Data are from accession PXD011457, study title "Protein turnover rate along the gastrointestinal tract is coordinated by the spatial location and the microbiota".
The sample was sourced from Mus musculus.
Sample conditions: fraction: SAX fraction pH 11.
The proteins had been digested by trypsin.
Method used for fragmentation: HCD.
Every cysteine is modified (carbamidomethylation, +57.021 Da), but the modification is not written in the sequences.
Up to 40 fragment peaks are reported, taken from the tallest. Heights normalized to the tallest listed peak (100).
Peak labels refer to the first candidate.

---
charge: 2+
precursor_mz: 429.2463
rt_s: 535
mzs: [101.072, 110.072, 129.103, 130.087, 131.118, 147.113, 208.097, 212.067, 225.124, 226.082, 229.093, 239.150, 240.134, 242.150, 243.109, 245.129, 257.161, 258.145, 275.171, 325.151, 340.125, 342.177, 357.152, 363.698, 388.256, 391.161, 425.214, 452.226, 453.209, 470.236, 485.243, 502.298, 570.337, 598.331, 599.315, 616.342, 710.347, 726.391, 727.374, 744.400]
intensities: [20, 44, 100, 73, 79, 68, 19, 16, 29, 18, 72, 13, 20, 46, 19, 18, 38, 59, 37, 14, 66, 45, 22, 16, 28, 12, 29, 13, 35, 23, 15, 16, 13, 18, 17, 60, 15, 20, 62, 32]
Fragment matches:
m/z 101.072: Q immonium
m/z 129.103: y1-H2O
m/z 130.087: y1-NH3
m/z 147.113: y1
m/z 225.124: b2-NH3
m/z 229.093: int(NN)
m/z 242.150: b2
m/z 243.109: int(QN)
m/z 257.161: y2-H2O
m/z 258.145: y2-NH3
m/z 275.171: y2
m/z 342.177: int(NNL)
m/z 357.152: int(QNN)
m/z 388.256: y3
m/z 452.226: b4-H2O
m/z 453.209: b4-NH3
m/z 470.236: b4
m/z 502.298: y4
m/z 599.315: y5-NH3
m/z 616.342: y5
m/z 727.374: y6-NH3
m/z 744.400: y6
Likeliest peptide: IQNNLQK
Posterior probability: 99%
Molecular formula: C36H64N12O12; Calculated monoisotopic mass: 856.4767 Da; Mass error: +1.6 ppm; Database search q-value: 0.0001; Protein: GRAM domain-containing protein 2B (Gramd2b, Q6PEM6); Order not fixed by the main ion series: none